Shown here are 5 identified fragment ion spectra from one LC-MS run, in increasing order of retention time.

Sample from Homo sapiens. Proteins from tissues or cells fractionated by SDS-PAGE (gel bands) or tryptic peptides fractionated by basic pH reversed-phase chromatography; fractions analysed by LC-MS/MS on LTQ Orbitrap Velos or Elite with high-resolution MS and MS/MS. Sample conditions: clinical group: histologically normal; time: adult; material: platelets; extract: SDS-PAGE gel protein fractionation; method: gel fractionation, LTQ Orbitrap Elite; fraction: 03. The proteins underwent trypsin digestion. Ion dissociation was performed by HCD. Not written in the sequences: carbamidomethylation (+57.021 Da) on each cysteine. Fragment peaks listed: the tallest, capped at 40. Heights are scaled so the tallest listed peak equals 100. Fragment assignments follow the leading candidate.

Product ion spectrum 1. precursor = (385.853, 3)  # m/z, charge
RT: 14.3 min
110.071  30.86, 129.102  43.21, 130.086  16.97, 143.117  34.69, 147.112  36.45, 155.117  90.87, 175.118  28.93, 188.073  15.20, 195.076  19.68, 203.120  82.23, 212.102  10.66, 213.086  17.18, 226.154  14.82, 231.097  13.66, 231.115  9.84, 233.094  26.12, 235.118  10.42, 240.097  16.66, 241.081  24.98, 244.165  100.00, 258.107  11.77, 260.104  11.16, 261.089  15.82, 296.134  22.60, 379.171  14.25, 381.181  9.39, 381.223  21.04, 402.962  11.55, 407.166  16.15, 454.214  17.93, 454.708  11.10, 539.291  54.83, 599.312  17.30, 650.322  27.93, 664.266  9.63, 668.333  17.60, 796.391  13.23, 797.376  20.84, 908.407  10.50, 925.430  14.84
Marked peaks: 244.165 y2; 203.120 a2; 539.291 y5; 129.102 y1-H2O; 147.112 y1; 110.071 immonium H; 650.322 y6-H2O; 296.134 GTH internal; 381.223 y3; 797.376 y7; 454.214 y8-H2O^2; 668.333 y6; 130.086 y1-NH3; 240.097 QE-H2O internal; 925.430 y8; 226.154 y2-H2O; 258.107 QE internal; 260.104 MQ internal; 454.708 y8-NH3^2; 908.407 y8-NH3; 235.118 HP internal; 231.115 b2
Interpretation: VMQEQ(deam)GTHPK
Assignment confidence: very high
Competing matches: -
Organism: Homo sapiens | Precursor neutral mass: 1154.537 Da | Stretches of unproven order: V1-M2, G6-T7

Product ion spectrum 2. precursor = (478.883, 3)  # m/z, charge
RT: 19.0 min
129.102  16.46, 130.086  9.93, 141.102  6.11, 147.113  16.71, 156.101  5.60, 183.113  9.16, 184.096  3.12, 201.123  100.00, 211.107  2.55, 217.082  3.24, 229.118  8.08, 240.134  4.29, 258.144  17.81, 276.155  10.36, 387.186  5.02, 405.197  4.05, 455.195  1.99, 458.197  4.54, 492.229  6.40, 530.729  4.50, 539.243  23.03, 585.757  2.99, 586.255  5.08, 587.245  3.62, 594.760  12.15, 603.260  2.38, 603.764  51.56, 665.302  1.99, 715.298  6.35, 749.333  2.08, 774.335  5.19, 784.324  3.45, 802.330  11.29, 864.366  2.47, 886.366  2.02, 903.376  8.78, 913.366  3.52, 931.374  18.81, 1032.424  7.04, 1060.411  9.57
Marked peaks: 201.123 a2; 603.764 y10^2; 539.243 y9^2; 258.144 y2-H2O; 147.113 y1; 129.102 y1-H2O; 594.760 y10-H2O^2; 276.155 y2; 130.086 y1-NH3; 229.118 b2; 492.229 y4; 387.186 y3-H2O; 458.197 Q(deam)GRD internal; 530.729 y9-NH3^2; 405.197 y3; 217.082 SE internal; 211.107 b2-H2O; 603.260 y5-NH3; 749.333 y6
Interpretation: DLQ(deam)GRDEQSEEK
Assignment confidence: very high
Competing matches: -
Organism: Homo sapiens | Precursor neutral mass: 1433.627 Da | Stretches of unproven order: D1-L2, G4-D6, E7-Q8

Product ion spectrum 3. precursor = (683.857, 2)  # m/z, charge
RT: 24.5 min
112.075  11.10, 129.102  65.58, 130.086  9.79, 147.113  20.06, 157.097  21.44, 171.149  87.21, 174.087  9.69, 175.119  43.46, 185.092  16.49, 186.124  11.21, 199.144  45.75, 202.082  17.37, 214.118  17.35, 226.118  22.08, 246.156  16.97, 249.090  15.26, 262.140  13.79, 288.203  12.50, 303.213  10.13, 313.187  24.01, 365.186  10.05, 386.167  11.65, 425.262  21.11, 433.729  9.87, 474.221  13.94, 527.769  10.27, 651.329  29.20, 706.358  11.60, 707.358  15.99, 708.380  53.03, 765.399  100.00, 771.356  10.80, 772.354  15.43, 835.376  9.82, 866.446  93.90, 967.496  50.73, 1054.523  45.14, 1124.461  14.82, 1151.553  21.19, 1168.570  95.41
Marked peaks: 765.399 y7; 1168.570 y11; 866.446 y8; 171.149 a2; 708.380 y6; 967.496 y9; 199.144 b2; 1054.523 y10; 175.119 y1; 313.187 b3; 1151.553 y11-NH3; 425.262 y3; 202.082 NS internal; 214.118 VN internal; 288.203 y2; 186.124 VN-CO internal; 527.769 y10^2; 433.729 y8^2; 174.087 NS-CO internal
Interpretation: VVNSTTGPGEHLR
Assignment confidence: very high
Competing matches: -
Organism: Homo sapiens | Precursor neutral mass: 1365.699 Da | Stretches of unproven order: P8-E10

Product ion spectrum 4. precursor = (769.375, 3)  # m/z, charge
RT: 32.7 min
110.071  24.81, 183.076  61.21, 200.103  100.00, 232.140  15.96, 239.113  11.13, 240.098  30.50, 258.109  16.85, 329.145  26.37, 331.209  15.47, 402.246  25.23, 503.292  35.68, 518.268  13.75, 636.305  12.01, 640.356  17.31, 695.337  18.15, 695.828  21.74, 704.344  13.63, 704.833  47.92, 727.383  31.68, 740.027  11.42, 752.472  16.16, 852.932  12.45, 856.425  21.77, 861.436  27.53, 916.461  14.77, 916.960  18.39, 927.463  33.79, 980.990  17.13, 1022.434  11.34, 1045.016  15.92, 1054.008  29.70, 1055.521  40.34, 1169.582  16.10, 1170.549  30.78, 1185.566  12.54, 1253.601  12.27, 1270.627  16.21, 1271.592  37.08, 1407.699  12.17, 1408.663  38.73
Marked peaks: 200.103 b2; 183.076 b2-NH3; 704.833 y13^2; 1055.521 y10; 1408.663 y13; 1271.592 y12; 503.292 y5; 927.463 y9; 727.383 y7; 1170.549 y11; 240.098 QE-H2O internal; 1054.008 y19^2; 861.436 y16^2; 329.145 b3; 402.246 y4; 110.071 immonium H; 856.425 y8; 695.828 y13-H2O^2; 916.960 y17-H2O^2+i; 640.356 y6; 258.109 QE internal; 232.140 y2; 1045.016 y19-H2O^2; 331.209 y3; 916.461 y17-H2O^2; 518.268 b9^2; 636.305 y12^2; 239.113 HT internal
Interpretation: AQEQQSLIHTN(deam)QAESHTAVGR
Assignment confidence: high
Competing matches: -
Organism: Homo sapiens | Precursor neutral mass: 2305.103 Da | Stretches of unproven order: A1-Q2, S6-I8, G20-R21

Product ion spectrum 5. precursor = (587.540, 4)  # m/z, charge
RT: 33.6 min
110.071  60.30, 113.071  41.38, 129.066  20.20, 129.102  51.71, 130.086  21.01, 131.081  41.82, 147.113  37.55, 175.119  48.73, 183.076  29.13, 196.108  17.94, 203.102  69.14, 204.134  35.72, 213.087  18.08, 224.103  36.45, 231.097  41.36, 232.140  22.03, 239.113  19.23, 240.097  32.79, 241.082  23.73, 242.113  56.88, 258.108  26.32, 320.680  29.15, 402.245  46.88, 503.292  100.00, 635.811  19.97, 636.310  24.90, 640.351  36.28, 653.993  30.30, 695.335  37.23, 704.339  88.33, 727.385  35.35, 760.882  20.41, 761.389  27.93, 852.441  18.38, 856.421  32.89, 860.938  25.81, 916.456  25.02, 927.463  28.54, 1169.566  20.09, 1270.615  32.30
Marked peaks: 503.292 y5; 704.339 y13^2; 110.071 immonium H; 242.113 b2; 175.119 y1; 402.245 y4; 695.335 y13-H2O^2; 224.103 b2-H2O; 640.351 y6; 727.385 y7; 856.421 y8; 240.097 QE-H2O internal; 1270.615 y12; 320.680 y6^2; 927.463 y9; 761.389 y14^2+i; 258.108 QE internal; 860.938 y16^2; 916.456 y17-NH3^2; 636.310 y12^2+i; 232.140 y2; 760.882 y14^2; 1169.566 y11; 635.811 y12^2; 239.113 HT internal
Interpretation: (ac)-AQEQQSLIHTNQAESHTAVGR
Assignment confidence: very high
Competing matches: -
Organism: Homo sapiens | Precursor neutral mass: 2346.131 Da | Stretches of unproven order: A1-Q2, E3-Q5, S6-L7, N11-Q12, A18-V19